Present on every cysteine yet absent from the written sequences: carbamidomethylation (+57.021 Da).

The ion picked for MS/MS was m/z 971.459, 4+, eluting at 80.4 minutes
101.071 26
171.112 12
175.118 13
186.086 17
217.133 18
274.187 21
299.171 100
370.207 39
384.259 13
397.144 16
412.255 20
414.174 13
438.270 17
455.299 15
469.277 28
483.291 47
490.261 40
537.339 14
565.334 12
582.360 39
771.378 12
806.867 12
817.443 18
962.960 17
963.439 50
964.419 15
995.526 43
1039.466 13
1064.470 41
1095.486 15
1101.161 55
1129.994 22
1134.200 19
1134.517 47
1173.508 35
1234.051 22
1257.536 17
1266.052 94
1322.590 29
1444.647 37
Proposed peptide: IGQLAVGGAGGNPFLGQSMGQQSDHSM[+15.9949]HTADVIDSEVR (90%)
Theoretical neutral mass: 3881.8061 Da; Bonds covered: 17 of 37; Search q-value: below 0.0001; Precursor neutral mass: 3881.807 Da
Fragment annotation:
175.12: y1+
274.19: y2+
490.26: y4+
817.44: y7+
806.87: y14++
1064.47: y19++
1129.99: y20++
1173.51: y21++
1266.05: y23++
1322.59: y24++
1444.65: y26++
963.44: y26+++
1039.47: y29+++
1101.16: y32+++
171.11: b2+
299.17: b3+
412.26: b4+
483.29: b5+
582.36: b6+
995.53: b12+
1234.05: y23-CH4SO++
1257.54: y23-NH3++
565.33: b6-NH3+
384.26: a4+
455.30: a5+
186.09: int GQ
370.21: int GQLA
101.07: immonium Q

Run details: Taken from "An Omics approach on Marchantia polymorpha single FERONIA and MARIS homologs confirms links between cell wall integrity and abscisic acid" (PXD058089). The specimen is from Marchantia polymorpha. Recorded for this sample: run type: fraction series; material: thallus with rhizoids; pooled conditions: Tak-1, Tak-2, Mpfer-1, Mpmri-1; extract: strong cation exchange fractionation; fraction: SCX fraction 8. Digest: trypsin. Acquisition: HCD on Q Exactive Plus.